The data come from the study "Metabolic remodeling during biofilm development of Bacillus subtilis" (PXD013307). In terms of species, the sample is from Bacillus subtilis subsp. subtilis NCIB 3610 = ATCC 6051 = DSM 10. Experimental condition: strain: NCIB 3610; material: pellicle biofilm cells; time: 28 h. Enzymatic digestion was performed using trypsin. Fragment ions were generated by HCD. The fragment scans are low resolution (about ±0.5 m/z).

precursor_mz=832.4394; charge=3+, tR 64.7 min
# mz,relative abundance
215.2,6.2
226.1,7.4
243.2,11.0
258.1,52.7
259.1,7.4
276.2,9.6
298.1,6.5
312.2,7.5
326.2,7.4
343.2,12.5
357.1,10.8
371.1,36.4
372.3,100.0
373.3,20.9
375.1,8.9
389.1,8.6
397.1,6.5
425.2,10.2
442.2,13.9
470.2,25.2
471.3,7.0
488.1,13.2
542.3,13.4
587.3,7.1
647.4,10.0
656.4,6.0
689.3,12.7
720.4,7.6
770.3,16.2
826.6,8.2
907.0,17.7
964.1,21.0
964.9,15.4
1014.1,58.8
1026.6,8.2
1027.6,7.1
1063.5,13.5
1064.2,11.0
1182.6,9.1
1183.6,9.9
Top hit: GAELVVDC(+57.02)LVEQGVTHVFGIPGAK
Est. probability: 99%
PTMs: carbamidomethylation on C8; Monoisotopic mass: 2494.2890 Da; Mass error: +3.0 ppm; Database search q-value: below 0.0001; Protein's organism: Bacillus subtilis; Measured neutral mass: 2494.296 Da; Residues whose order the peaks leave open: G1-E3, C8-V10, E11-Q12, G13-V14, T15-V17, P21-K24
Peak identities: y(4) (372.3); b(3) (258.1); b(4) (371.1); b(5) (470.2); y(18)(2+) (964.1); y(4) isotope (373.3); y(17)(2+) (907.0); y(15)(2+) or y(8)-18 (770.3); a(5) (442.2); y(20)(2+) (1063.5); y(6) (542.3); y(7) (689.3); a(4) (343.2); y(5)(2+) (243.2); y(12) (1182.6); y(10) (1026.6); y(14)(2+) (720.4); b(5) isotope (471.3)